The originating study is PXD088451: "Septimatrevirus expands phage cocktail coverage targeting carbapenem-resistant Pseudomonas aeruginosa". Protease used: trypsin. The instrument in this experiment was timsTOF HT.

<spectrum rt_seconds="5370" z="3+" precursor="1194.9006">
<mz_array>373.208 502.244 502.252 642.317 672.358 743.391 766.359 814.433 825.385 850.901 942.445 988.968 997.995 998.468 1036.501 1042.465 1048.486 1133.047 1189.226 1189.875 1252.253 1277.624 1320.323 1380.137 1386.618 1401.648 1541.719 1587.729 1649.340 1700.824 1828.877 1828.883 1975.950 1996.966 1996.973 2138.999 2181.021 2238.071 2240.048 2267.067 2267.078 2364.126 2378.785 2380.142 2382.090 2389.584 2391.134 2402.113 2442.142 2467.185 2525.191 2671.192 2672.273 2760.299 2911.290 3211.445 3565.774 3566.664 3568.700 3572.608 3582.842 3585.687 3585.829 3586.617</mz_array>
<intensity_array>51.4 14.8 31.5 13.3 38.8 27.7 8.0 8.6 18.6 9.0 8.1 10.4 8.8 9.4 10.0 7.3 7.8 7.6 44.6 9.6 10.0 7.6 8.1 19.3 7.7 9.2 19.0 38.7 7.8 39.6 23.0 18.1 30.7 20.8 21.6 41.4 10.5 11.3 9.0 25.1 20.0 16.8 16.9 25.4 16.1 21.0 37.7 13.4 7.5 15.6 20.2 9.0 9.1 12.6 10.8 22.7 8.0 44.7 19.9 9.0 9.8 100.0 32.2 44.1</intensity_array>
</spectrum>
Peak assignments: y3 at 373.208, y4 at 502.252, y6 at 672.358, y7 at 743.391, y8 at 814.433, b7 at 825.385, y18++ at 850.901, b9-NH3 at 1042.465, prec-NH3+++ at 1189.226, y17 at 1587.729, y18 at 1700.824, y19 at 1828.877, y20 at 1975.950, y21 at 2138.999, b19 at 2181.021, b20 at 2238.071, y22 at 2267.067, b22-H2O at 2364.126, y23 at 2380.142, b22 at 2382.090, y24 at 2467.185, b28 at 2911.290
Best match: LFANYSESFGSLQYFQLGQGGSGNDTAAGLEPEK (prob. 99%)
Modifications: none | Formula: C159H232N40O55 | Explained intensity: 43% | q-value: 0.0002 | Residues whose order the peaks leave open: L1-E7, S8-G10, G18-Q19, G21-S22, G23-T26, G29-L30, P32-K34